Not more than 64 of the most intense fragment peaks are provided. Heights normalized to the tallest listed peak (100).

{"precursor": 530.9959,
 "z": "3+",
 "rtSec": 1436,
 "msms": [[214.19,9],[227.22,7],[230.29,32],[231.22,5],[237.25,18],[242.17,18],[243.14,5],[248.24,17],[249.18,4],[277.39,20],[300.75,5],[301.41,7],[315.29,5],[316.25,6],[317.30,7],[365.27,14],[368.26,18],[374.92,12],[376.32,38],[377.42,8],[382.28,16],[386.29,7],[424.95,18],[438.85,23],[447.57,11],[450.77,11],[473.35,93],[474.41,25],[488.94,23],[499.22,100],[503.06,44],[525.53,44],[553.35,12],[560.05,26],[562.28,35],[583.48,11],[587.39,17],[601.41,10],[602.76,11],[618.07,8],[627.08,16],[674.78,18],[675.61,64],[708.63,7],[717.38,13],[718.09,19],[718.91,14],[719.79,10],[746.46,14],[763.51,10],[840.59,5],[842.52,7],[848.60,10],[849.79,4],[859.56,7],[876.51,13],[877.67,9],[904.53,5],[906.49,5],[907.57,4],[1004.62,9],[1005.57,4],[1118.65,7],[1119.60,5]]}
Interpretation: (tmt)-RITYLQNPK(tmt) (99%)
Modifications: a TMT 6/10/11-plex tag on the N-terminus and a TMT 6/10/11-plex tag on K9; Molecular formula: C67[13C]8H125N17[15N]2O18; Bond coverage: 8 of 8; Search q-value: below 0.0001; Protein match: Alpha-(1,6)-fucosyltransferase (Fut8, Q9WTS2); Species: Mus musculus; Order taken from the database: none
What each peak is: b2 499.22; y2 473.35; b6²⁺ 503.06; y1 376.32; b7²⁺ 560.05; y2 M+1 474.41; b5²⁺ 438.85; y2²⁺ 237.25; y3 587.39; b4²⁺ 382.28; b5 876.51; b3-NH3 583.48; b4 763.51; b6 1004.62; b5 M+1 877.67; y1 M+1 377.42; b1 386.29; b7 1118.65; b5-NH3 859.56; b7 M+1 1119.60; b3²⁺ 300.75; b6 M+1 1005.57

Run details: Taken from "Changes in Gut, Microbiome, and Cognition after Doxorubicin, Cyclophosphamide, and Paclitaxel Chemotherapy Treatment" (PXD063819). The specimen is from Mus musculus. Enzymatic digestion was performed using trypsin. MS used: Orbitrap Eclipse. Fragments were measured at unit resolution, so match them within 0.5 m/z.